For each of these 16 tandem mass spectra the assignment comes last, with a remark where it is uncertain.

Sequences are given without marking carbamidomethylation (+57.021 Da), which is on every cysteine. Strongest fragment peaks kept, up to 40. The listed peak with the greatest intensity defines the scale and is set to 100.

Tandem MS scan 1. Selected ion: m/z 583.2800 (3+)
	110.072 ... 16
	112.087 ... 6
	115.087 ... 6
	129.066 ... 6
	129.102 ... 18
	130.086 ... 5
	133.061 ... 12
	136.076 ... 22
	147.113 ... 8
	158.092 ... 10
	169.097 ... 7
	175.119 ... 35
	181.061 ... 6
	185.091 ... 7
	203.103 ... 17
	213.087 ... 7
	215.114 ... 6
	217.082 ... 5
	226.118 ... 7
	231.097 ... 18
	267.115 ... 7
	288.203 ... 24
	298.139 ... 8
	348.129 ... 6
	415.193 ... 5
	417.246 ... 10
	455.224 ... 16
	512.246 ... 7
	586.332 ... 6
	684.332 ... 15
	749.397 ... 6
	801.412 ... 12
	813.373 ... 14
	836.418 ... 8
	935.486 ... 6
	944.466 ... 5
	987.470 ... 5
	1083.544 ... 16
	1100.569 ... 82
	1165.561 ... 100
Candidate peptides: no reliable match

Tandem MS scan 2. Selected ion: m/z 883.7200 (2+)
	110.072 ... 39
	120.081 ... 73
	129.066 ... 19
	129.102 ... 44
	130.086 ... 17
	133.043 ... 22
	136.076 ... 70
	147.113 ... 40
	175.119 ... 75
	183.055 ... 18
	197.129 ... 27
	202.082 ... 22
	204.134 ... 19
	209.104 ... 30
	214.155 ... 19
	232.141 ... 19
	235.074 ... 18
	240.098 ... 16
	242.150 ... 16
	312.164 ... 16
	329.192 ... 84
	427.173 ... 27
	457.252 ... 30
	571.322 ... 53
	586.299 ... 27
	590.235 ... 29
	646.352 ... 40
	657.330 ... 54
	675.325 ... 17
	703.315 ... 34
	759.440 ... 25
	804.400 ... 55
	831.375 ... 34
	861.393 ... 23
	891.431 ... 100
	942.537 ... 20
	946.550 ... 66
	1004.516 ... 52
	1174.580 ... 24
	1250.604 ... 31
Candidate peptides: none found

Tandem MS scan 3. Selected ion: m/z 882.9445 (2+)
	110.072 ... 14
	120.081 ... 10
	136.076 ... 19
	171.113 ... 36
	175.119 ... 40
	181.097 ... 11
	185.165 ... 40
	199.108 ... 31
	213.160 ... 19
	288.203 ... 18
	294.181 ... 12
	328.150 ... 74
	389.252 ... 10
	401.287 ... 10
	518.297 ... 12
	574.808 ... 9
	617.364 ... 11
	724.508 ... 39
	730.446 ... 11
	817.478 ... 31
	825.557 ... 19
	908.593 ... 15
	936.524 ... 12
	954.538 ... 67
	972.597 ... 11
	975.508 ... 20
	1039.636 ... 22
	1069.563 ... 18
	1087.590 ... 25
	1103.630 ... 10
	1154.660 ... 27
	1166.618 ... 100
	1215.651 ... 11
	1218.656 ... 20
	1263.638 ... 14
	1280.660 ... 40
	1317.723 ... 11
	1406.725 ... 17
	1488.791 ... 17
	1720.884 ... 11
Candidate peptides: no peptide assigned

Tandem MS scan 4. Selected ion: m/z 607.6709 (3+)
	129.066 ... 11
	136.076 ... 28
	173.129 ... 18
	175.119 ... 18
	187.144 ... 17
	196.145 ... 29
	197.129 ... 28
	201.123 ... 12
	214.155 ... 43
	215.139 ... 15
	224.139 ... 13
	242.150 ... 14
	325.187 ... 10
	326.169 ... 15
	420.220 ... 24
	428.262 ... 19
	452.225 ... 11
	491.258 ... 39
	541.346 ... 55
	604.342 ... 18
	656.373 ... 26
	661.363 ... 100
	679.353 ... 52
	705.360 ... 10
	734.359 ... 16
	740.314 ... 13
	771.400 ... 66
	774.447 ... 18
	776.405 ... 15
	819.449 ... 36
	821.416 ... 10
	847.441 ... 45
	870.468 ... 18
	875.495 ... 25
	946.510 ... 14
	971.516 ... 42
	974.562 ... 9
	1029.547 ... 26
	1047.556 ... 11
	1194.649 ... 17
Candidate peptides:
- YVSLCLPLTLATNSLR - 70%
Annotation:
136.076	imm Y
175.119	y1
661.363	y6
774.447	y7
875.495	y8
946.510	b8
1029.547	b9-H2O
1047.556	b9

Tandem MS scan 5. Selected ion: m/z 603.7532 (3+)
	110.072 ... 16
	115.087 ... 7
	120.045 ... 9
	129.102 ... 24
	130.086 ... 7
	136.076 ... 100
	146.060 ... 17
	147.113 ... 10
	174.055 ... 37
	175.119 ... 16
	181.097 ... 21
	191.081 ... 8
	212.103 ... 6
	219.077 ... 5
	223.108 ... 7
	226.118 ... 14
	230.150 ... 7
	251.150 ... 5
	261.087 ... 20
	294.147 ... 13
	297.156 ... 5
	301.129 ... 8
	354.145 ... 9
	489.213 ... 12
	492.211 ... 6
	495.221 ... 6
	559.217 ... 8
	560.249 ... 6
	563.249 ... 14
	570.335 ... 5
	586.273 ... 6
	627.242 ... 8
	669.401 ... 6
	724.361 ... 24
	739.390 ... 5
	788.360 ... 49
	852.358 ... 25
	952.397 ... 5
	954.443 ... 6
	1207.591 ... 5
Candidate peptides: none found

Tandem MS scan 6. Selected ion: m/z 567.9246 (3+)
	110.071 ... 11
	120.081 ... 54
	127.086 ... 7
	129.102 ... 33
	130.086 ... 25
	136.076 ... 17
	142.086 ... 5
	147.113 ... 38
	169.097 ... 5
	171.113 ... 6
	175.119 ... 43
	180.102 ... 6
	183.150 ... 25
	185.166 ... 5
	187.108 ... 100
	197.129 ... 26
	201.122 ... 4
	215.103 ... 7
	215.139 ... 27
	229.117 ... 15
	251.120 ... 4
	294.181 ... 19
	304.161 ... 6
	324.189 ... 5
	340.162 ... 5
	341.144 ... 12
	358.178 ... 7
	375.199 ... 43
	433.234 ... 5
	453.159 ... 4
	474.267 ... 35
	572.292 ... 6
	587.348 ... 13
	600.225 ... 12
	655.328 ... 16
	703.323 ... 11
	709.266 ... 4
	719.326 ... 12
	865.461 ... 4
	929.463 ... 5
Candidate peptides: unknown

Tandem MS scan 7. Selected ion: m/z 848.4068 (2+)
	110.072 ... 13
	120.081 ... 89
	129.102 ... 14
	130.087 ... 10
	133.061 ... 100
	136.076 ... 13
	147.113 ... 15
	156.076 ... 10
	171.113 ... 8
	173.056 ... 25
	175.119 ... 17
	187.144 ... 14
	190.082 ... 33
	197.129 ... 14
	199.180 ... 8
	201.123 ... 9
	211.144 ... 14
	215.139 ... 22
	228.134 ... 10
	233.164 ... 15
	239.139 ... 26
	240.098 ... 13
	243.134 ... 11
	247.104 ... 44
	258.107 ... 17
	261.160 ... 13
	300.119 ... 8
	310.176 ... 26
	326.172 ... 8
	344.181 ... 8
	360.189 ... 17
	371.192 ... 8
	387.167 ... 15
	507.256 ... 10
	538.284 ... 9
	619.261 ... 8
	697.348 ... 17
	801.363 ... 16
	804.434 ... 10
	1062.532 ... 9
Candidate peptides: unassigned

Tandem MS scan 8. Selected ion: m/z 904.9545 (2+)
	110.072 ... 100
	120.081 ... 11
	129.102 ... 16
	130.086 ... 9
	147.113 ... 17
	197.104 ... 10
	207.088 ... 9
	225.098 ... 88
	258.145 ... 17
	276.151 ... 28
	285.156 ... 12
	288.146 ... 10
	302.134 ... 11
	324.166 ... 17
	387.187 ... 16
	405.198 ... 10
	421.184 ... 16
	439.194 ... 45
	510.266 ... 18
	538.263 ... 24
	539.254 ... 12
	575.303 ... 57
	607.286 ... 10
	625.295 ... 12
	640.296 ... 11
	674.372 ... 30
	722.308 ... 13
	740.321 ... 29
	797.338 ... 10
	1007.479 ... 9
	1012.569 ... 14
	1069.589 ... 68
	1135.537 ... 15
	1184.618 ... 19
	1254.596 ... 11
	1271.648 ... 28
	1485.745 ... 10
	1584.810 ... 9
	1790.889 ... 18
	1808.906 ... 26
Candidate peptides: none found

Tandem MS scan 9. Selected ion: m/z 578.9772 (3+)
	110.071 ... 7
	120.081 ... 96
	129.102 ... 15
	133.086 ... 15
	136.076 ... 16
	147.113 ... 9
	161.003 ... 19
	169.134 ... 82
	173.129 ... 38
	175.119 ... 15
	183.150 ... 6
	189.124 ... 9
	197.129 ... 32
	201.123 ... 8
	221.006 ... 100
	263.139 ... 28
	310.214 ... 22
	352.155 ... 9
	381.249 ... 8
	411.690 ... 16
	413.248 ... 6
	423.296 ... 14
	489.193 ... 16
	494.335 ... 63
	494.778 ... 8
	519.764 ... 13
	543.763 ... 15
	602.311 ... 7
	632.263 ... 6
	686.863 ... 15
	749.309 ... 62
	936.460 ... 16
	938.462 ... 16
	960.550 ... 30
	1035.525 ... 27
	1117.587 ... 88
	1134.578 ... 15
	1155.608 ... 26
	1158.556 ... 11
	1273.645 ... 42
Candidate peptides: no reliable match

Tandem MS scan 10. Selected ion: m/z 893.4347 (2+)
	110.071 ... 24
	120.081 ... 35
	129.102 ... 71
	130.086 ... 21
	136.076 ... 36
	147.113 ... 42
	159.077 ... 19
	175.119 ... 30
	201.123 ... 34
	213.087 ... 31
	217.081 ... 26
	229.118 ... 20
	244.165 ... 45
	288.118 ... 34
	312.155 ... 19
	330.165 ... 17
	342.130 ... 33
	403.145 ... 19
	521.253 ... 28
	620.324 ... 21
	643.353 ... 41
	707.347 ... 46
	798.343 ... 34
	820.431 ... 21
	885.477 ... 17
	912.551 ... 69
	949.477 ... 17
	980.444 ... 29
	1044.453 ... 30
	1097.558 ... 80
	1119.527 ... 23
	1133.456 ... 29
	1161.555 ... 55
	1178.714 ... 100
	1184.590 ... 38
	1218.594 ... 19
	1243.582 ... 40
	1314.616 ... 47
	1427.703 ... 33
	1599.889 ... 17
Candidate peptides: no reliable match

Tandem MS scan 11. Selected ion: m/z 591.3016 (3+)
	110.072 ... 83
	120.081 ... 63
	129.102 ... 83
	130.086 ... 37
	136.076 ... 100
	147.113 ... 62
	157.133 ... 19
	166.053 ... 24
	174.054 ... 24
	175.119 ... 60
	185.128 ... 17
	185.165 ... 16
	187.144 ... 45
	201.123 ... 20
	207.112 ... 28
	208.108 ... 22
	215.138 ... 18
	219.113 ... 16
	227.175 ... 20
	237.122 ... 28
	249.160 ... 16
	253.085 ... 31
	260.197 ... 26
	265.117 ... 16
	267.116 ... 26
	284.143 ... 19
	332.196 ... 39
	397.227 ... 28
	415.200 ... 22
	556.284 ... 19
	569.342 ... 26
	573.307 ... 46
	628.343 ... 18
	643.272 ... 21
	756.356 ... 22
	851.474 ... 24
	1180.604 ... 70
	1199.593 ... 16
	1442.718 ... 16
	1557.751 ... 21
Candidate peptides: no confident match

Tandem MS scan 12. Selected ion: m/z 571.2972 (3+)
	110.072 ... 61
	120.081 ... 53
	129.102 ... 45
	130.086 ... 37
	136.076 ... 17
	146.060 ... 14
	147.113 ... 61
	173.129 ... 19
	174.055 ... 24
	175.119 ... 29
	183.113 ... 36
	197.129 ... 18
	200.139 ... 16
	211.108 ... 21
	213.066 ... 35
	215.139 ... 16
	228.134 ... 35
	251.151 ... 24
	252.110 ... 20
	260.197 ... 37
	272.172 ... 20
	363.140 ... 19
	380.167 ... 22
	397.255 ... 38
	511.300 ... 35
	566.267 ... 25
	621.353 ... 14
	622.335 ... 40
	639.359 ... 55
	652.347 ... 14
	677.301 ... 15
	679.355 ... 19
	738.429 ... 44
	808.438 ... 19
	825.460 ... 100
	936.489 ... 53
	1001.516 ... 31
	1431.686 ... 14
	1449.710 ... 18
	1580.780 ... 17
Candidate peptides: no reliable match

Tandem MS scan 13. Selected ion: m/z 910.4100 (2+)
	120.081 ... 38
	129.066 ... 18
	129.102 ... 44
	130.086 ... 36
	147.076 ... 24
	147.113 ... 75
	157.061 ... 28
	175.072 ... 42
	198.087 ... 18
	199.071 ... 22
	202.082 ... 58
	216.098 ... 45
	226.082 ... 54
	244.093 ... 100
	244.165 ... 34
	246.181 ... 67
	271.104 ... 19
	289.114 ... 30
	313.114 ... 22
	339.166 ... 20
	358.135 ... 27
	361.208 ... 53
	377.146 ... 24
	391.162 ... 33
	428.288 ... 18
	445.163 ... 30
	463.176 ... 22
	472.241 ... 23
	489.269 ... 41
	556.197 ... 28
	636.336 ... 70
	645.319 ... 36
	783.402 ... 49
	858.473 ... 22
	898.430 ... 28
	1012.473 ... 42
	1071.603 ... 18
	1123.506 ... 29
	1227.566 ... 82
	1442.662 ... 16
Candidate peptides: none found

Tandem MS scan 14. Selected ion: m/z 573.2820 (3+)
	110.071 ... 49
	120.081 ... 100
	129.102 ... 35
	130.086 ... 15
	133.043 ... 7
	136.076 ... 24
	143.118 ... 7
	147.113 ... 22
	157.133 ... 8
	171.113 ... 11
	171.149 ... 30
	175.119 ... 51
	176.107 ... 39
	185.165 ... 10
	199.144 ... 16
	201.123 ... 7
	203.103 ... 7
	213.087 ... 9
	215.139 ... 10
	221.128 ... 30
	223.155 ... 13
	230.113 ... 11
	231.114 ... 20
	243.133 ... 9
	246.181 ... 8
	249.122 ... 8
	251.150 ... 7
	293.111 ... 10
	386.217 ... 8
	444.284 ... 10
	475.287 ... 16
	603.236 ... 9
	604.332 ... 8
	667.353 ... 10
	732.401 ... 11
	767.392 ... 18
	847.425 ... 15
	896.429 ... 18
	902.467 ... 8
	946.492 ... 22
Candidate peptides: unassigned

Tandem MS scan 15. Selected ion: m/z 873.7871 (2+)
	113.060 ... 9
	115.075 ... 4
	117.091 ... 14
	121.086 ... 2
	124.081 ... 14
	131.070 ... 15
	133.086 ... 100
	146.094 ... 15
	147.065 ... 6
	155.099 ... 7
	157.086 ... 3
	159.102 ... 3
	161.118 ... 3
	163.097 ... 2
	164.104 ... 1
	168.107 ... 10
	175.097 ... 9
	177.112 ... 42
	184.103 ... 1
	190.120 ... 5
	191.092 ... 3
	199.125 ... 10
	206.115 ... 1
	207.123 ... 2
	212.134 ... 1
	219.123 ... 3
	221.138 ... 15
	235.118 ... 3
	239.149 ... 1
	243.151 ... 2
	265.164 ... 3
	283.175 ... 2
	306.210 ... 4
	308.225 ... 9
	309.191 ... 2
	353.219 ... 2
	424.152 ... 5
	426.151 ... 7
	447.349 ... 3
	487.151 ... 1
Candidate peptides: unassigned

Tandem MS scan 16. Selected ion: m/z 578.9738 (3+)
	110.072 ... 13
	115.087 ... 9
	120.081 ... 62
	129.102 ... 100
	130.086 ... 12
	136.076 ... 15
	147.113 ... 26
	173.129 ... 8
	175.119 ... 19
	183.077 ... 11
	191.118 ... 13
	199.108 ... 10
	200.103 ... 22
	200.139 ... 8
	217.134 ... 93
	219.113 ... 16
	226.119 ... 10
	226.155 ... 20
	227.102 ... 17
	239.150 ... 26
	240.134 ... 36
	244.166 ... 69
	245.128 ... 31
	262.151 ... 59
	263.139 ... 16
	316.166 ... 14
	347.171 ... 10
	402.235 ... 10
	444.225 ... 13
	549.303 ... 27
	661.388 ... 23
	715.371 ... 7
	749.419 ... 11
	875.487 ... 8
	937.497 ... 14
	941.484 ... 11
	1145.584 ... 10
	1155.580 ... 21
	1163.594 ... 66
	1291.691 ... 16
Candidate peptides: no reliable match

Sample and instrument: The study covers Spodoptera frugiperda and Trichoplusia ni. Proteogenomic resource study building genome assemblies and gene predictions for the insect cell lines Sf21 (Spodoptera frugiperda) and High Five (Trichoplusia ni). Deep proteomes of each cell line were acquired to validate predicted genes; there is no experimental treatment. The proteins had been digested by trypsin. These are deconvoluted peaks, so an ion of higher charge, the precursor included, can appear at its 1+ m/z.